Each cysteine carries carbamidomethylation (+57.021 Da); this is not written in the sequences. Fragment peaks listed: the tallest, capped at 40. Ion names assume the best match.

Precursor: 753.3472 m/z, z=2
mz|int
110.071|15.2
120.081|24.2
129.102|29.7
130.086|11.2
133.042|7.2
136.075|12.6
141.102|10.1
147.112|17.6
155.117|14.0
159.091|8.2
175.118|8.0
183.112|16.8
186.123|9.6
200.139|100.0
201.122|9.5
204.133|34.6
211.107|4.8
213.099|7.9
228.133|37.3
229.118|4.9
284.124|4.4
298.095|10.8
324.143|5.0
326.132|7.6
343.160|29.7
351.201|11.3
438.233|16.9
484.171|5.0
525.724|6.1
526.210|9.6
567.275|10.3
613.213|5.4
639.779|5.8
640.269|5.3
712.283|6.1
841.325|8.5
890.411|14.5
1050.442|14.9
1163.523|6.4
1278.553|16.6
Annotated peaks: {"imm(H)": 110.071, "imm(F)": 120.081, "y1-H2O": 129.102, "y1-NH3": 130.086, "imm(C(cam))": 133.042, "y1": 147.112, "imm(W)": 159.091, "y2-H2O": 186.123, "a2": 200.139, "internal-ID-CO": 201.122, "y2": 204.133, "b2-NH3": 211.107, "b2": 228.133, "internal-ID": 229.118, "internal-CH": 298.095, "internal-HW": 324.143, "b3-NH3": 326.132, "b3": 343.160, "y3": 351.201, "y4": 438.233, "internal-CHW": 484.171, "y8++": 525.724, "y5": 567.275, "internal-CHWE": 613.213, "y10++": 639.779, "y7": 890.411, "y8": 1050.442, "y9": 1163.523, "y10": 1278.553}
Interpretation: NIDICHWESFGK
Confidence: very high
Modifications: only the fixed ones | Molecular formula: C67H96N18O20S | Theoretical neutral mass: 1504.6769 Da | Error: +2.0 ppm | Explained intensity: 82% | Bonds covered: 9 of 11 | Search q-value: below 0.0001 | Stretches of unproven order: N1-I2, H6-W7

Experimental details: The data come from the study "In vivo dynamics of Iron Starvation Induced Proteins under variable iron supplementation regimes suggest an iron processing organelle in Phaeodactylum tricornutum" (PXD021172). The analysed material came from Phaeodactylum tricornutum. Enzyme used for proteolysis: trypsin. The instrument was Q Exactive Plus.